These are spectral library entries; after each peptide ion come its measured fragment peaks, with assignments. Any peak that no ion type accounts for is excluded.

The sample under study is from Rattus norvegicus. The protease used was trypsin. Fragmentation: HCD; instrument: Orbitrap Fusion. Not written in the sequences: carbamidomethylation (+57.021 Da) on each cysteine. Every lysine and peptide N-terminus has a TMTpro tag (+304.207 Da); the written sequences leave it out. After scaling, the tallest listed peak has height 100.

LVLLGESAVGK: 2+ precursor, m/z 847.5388
305.214 36 tag ion
390.303 41 a1
418.298 100 b1
451.320 26 y1
489.372 10 a2
508.341 60 y2
517.367 86 b2
602.455 6 a3
607.410 23 y3
630.451 60 b3
678.447 12 y4
743.535 31 b4
765.479 18 y5
800.556 9 b5
894.520 4 y6
929.598 12 b6
951.542 17 y7
998.618 5 b7-H2O
1016.630 10 b7
1064.627 8 y8
1069.659 10 b8-H2O
1087.667 5 b8
1177.709 6 y9
1186.736 6 b9
Confidence: high, 99%

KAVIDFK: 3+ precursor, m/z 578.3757
120.081 71 imm(F)
305.214 91 tag ion
369.262 32 b1²⁺
404.780 42 b2²⁺
451.319 86 y1
454.315 34 b3²⁺
568.370 33 b5²⁺
598.388 100 y2
713.414 45 y3
737.517 24 b1
826.500 24 y4
996.602 20 y6
Confidence: high, 99%

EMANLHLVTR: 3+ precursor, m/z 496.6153
158.092 36 y1-NH3
175.119 99 y1
223.155 20 internal-LH-CO
251.150 40 internal-LH
259.140 26 y2-NH3
276.167 13 y2
305.214 52 tag ion
313.192 14 y5²⁺
375.235 42 y3
434.257 76 b1
488.319 100 y4
565.297 52 b2
625.378 51 y5
636.335 43 b3
722.383 10 a4
738.462 13 y6
750.377 73 b4
863.462 20 b5
1054.581 9 y9
Confidence: high, 99%

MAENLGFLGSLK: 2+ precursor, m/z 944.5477
120.081 18 imm(F)
305.214 64 tag ion
408.260 16 a1
436.255 41 b1
451.320 100 y1
507.292 15 b2
564.404 12 y2
636.334 16 b3
708.458 23 y4
750.377 32 b4
863.461 11 b5
Confidence: high, 99%

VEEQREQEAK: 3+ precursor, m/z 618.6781
305.214 62 tag ion
376.288 40 a1
404.282 93 b1
451.319 100 y1
522.357 56 y2
533.325 71 b2
651.399 20 y3
662.368 55 b3
762.432 19 y4-NH3
Confidence: high, 99%